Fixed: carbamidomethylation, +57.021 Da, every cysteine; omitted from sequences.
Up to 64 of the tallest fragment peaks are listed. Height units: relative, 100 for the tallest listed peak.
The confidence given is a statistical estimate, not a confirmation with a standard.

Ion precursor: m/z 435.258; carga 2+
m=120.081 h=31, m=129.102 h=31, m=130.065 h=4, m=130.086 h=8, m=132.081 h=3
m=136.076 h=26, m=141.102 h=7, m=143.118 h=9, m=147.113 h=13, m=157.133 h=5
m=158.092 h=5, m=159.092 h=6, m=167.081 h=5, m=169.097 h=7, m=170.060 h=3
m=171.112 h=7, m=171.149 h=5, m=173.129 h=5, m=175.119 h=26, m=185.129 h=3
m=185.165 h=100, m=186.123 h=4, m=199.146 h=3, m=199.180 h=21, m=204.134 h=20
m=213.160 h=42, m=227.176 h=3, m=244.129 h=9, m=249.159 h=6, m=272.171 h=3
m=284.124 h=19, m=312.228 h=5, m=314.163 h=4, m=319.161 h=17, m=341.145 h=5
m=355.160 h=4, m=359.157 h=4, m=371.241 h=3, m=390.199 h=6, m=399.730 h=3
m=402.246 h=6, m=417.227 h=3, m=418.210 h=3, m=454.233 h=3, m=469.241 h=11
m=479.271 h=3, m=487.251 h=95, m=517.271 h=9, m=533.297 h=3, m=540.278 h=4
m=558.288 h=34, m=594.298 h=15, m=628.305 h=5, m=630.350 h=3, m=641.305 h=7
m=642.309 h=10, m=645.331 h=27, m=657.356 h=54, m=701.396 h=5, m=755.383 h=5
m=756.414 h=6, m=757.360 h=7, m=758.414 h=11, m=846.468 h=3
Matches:
#1 IVVAPADGK (0.50)
#2 LVVAPADGK (0.50)
Observed mass: 868.501 Da
Ions assigned for the first candidate: 147.113 y1; 204.134 y2; 319.161 y3; 390.199 y4; 487.251 y5; 244.129 y5^2+; 558.288 y6; 657.356 y7; 213.160 b2; 312.228 b3; 129.102 y1-H2O; 130.086 y1-NH3; 186.123 y2-H2O; 469.241 y5-H2O; 540.278 y6-H2O; 185.165 a2; 141.102 int. AP-CO; 143.118 int. VA-CO; 169.097 int. AP; 171.112 int. VA; 171.149 int. VV-CO; 199.146 int. VV; 284.124 int. PAD; 341.145 int. PADG; 355.160 int. APAD

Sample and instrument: The proteins were cleaved with trypsin. Fragmentation was carried out by HCD, with Q Exactive HF as the instrument.